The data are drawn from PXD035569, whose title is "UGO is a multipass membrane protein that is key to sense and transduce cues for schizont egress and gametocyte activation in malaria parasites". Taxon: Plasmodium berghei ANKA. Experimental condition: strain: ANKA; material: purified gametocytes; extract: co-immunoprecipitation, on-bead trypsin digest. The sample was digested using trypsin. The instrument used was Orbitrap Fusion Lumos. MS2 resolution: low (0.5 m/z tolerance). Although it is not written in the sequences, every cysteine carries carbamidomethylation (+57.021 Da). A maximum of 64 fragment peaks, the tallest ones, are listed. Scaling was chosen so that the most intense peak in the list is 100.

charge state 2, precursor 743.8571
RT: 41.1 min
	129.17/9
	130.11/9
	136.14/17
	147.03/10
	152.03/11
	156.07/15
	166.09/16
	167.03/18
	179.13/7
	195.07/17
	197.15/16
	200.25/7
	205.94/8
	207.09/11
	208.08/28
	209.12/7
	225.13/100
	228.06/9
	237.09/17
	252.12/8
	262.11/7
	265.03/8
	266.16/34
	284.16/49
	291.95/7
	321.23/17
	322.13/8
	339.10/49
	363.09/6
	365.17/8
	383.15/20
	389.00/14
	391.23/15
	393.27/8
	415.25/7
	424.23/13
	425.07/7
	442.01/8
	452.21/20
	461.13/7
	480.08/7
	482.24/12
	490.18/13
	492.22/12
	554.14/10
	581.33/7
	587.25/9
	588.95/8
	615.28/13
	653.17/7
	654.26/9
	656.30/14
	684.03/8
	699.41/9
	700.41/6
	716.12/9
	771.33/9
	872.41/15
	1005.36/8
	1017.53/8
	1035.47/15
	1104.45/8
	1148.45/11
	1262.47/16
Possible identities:
1. SHNLYTCEVVHK | 99%
Modifications: only the fixed ones
Elemental formula: C64H99N19O20S
Theoretical neutral mass: 1485.7034 Da
Intensity explained: 60%
Neutral mass: 1485.700 Da
Cleavage: one end was not made by the enzyme
Order not shown by the fragments: S1-H2, C7-E8
Annotated peaks:
y1-H2O	129.17
y1-NH3	130.11
immonium Y	136.14
y1	147.03
a2	197.15
b2-H2O	207.09
b2-NH3	208.08
b2	225.13
y2-H2O	266.16
y2	284.16
b3-H2O	321.23
b3	339.10
y3-H2O	365.17
y3	383.15
a4	424.23
b4	452.21
y4	482.24
a5	587.25
b5	615.28
y6	771.33
y7	872.41
b8	1005.36
y8-H2O	1017.53
y8	1035.47
b9	1104.45
y9	1148.45
y10	1262.47